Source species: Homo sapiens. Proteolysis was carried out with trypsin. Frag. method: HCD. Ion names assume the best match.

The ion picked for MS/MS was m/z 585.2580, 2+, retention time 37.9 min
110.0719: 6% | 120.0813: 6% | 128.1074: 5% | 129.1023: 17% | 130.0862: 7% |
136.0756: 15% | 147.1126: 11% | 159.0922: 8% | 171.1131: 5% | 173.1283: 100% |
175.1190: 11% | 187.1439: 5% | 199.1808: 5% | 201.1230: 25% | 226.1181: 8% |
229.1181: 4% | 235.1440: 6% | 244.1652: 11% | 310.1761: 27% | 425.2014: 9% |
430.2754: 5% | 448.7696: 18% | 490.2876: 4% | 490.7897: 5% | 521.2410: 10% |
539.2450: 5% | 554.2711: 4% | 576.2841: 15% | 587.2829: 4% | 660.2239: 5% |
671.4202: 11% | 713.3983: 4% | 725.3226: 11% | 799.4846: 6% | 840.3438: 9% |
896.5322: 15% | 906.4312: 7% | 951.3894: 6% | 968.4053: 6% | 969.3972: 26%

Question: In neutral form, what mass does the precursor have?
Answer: The value is 1168.501 Da, the product of (m/z − 1.00728) and 2.

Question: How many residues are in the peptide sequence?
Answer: It has 9 residues.

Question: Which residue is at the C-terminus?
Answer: The residue is lysine (K).

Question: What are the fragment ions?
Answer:
m/z 129.1023: y1-H2O
m/z 130.0862: y1-NH3
m/z 136.0756: imm(Y)
m/z 147.1126: y1
m/z 159.0922: imm(W)
m/z 173.1283: a2
m/z 201.1230: b2
m/z 310.1761: y2
m/z 425.2014: y3
m/z 539.2450: y4
m/z 725.3226: y5
m/z 840.3438: y6
m/z 951.3894: y7-H2O
m/z 969.3972: y7

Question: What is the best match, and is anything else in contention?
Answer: SIEDWNN(+0.98)YK
Confidence: 0.95
Next best: none in contention

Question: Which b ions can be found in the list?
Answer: b2.

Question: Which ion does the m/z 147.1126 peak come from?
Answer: The peak at m/z 147.1126 is assigned to y1, which represents the last residue (K), charge 1+.